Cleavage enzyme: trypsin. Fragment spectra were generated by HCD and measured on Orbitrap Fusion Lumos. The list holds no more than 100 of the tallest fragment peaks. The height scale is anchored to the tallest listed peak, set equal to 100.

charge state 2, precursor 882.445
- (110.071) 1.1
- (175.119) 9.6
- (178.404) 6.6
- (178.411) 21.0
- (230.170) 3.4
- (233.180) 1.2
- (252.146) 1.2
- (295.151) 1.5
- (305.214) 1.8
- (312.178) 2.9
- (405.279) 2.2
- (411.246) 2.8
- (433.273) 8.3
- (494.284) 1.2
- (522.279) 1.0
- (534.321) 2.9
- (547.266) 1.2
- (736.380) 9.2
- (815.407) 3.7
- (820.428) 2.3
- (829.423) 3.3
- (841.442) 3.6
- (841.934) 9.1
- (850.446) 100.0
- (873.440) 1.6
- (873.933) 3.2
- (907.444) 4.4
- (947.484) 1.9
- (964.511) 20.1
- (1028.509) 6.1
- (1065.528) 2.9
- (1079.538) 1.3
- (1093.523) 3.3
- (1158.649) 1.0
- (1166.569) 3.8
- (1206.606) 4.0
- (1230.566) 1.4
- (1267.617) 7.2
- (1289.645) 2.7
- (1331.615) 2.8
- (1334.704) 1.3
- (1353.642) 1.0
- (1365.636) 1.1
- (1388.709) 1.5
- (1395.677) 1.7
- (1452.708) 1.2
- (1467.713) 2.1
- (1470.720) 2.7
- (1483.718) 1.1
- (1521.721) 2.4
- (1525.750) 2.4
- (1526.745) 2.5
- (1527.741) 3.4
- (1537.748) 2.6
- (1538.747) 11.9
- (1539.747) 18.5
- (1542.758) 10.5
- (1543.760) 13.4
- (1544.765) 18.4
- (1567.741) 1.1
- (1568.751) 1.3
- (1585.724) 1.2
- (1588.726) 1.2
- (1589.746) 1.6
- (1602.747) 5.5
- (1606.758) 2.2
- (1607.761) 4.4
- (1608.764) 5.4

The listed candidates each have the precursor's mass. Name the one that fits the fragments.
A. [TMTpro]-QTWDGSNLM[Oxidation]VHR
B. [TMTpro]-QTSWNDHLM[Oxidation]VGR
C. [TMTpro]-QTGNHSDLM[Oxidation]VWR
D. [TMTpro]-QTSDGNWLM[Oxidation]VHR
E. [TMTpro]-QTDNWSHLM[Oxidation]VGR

D. b and y ions with a match: 12 for A, 6 for B, 6 for C, 14 for D and 7 for E.

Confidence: 99%
Ions assigned: 110.07 = immonium H; 175.12 = y1; 295.15 = y2-NH3; 305.21 = cleaved tag; 312.18 = y2; 405.28 = a1; 411.25 = y3; 433.27 = b1; 494.28 = y4-CH4SO; 534.32 = b2; 736.38 = b4; 850.45 = parent-CH4SO 2+; 873.44 = parent-H2O 2+; 873.93 = parent-NH3 2+; 907.44 = b6; 964.51 = y8-CH4SO; 1028.51 = y8; 1065.53 = a7; 1079.54 = y9-CH4SO; 1093.52 = b7; 1166.57 = y10-CH4SO; 1206.61 = b8; 1230.57 = y10; 1267.62 = y11-CH4SO; 1289.65 = b9-CH4SO; 1331.62 = y11; 1353.64 = b9; 1388.71 = b10-CH4SO; 1452.71 = b10